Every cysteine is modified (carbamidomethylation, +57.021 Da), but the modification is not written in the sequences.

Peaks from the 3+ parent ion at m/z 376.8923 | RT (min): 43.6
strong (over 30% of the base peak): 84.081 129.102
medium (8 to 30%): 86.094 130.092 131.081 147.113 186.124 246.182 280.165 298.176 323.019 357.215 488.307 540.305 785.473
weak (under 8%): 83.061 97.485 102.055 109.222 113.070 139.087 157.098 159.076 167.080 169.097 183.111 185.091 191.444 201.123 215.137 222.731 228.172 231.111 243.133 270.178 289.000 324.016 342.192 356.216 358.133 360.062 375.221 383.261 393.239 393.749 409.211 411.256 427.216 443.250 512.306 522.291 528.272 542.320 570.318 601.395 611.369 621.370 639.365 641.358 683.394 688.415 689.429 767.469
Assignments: y1 +K = 147.113; y2 +V = 246.182; y3 +E = 375.221; y4 +I = 488.307; y5 +L = 601.395; y6 +S = 688.415; y7 +P = 785.473; y7²⁺ = 393.239; b2 +AS = 159.076; b6 = 528.272; b7 +L = 641.358; y1-H2O = 129.102; y2-H2O = 228.172; y3-H2O = 357.215; y7-H2O = 767.469; a2 = 131.081; PSL-H2O internal = 280.165; PSL internal = 298.176; LIE internal = 356.216; PSLI internal = 411.256; SLIE internal = 443.250; PSLIEV internal = 639.365; imm(K-NH3) = 84.081; imm(L/I) = 86.094; imm(E) = 102.055
Best candidate: ASGKPSLIEVK - high
Mods: none; Elemental formula: C50H89N13O16; Precursor mass error: +0.0 ppm; Share of listed intensity explained: 68%; Backbone bonds with an ion: 8 of 10; Protein: Probable transketolase (tkt, P22976); Measured neutral mass: 1127.655 Da; Residues the ladder does not order: A1-S2, G3-K4

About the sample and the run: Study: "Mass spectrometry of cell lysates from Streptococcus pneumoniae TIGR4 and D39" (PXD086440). The study covers Streptococcus pneumoniae TIGR4 and Streptococcus pneumoniae D39. The sample: strain: D39; genotype: wild type; material: cell lysate; extract: size-exclusion fractions 4-5, >10 kDa, SDS-PAGE band. Protein cleavage by trypsin. Spectrometer: Q Exactive HF.